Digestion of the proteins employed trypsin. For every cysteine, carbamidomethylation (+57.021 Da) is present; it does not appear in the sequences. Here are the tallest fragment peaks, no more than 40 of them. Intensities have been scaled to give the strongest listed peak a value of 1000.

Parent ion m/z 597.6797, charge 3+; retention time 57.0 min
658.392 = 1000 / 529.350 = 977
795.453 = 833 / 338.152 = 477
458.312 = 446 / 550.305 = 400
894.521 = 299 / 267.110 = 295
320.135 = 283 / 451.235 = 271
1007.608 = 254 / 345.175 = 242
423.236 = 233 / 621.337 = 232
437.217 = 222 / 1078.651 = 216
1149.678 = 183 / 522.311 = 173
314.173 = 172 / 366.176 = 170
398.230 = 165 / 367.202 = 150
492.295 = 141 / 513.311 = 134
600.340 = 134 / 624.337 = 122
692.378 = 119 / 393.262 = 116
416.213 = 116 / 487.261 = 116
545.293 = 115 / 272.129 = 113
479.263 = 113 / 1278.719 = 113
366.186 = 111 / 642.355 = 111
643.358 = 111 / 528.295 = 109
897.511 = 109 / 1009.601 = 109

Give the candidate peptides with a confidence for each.
* PSLSKEAALVHEALVAR, secure

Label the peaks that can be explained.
[(658.392, "y6"), (529.350, "y5"), (795.453, "y7"), (458.312, "y4"), (894.521, "y8"), (267.110, "internal HE"), (451.235, "internal HEAL"), (1007.608, "y9"), (437.217, "internal VHEA"), (1078.651, "y10"), (1149.678, "y11"), (314.173, "internal EAL"), (398.230, "y7 2+"), (367.202, "b4-H2O"), (513.311, "b5"), (624.337, "b6-H2O"), (479.263, "internal LVHE"), (1278.719, "y12"), (642.355, "b6"), (897.511, "b9")]

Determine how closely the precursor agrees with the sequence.
Expected m/z 597.6756; deviation +6.8 ppm.

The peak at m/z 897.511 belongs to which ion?
What appears at m/z 897.511 is b9, namely the first 9 residues (PSLSKEAAL), charge 1+.

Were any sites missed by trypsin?
Missed cleavage count: 1; located after K5.